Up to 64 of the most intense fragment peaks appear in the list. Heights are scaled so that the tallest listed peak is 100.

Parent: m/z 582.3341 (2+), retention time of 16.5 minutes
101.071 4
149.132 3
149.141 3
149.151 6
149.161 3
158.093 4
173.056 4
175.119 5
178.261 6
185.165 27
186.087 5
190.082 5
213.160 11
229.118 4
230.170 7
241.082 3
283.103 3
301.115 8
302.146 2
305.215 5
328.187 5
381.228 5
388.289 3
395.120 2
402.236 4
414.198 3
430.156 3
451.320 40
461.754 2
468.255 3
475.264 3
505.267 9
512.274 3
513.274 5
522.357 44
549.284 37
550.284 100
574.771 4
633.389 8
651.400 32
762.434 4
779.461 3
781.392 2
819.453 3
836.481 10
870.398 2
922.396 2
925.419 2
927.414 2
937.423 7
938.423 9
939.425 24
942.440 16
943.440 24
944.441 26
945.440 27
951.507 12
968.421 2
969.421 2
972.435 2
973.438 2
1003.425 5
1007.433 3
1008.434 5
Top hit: VLDGQEAK[+304.2071] - very high
PTMs: a TMTpro tag on K8
Monoisotopic mass: 1162.6518 Da
Error: +1.5 ppm
Share of listed intensity explained: 36%
Bond coverage: 6 of 7
Order taken from the database: V1-L2
Explained peaks: 101.071 (immonium Q), 185.165 (a2), 213.160 (b2), 301.115 (int. DGQ), 305.215 (intact tag), 328.187 (b3), 381.228 (y4-18(2+)), 414.198 (int. LDGQ), 430.156 (int. DGQE), 451.320 (y1), 522.357 (y2), 633.389 (y3-18), 651.400 (y3), 762.434 (y4-17), 779.461 (y4), 819.453 (y5-17), 836.481 (y5), 951.507 (y6)

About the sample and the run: Sample: Mus musculus. Conditions of this sample: material: heart. Cleaved with trypsin. Data were collected with HCD fragmentation on Orbitrap Fusion Lumos.